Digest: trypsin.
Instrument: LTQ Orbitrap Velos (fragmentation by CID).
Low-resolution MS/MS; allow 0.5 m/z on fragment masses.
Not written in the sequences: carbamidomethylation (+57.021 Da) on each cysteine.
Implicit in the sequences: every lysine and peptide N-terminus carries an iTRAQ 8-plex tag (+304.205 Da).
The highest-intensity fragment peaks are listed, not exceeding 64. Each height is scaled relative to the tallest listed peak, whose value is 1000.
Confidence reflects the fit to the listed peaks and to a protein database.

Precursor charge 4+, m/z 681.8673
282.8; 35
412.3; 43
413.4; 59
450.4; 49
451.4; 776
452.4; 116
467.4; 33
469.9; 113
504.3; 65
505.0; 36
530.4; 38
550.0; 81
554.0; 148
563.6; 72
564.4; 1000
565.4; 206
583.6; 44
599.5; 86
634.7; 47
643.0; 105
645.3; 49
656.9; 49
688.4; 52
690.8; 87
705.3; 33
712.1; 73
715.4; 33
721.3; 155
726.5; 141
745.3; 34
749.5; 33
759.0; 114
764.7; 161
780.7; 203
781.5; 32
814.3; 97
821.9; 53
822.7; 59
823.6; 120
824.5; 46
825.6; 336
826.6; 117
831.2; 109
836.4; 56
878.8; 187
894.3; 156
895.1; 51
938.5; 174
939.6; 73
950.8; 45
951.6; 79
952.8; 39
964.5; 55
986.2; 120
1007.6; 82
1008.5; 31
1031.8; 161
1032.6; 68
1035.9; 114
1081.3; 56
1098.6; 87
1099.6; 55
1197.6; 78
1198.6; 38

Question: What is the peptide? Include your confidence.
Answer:
* EYEVLCVSQFTLQCVLK	99%

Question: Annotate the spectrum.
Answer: y1 451.4, y2 564.4, y2²⁺ 282.8, y4 823.6, y4²⁺ 412.3, y8²⁺ 656.9, y9²⁺ 721.3, y10²⁺ 764.7, y11²⁺ 814.3, y12²⁺ 894.3, y13²⁺ 950.8, b3 726.5, b4 825.6, b5 938.5, b5²⁺ 469.9, b6 1098.6, b6²⁺ 550.0, b7 1197.6, b7²⁺ 599.5, b8²⁺ 643.0, b10²⁺ 780.7, b11²⁺ 831.2, b14²⁺ 1031.8, b12-H2O²⁺ 878.8, y1 13C 452.4, y2 13C 565.4, y4 13C 824.5, b4 13C 826.6, b5 13C 939.6, b6 13C 1099.6, b7 13C 1198.6

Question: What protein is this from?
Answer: D-aminoacyl-tRNA deacylase (Dtd1, B0K014, Rattus norvegicus), residues 71 to 87 (not unique: other genes encoding it, 1).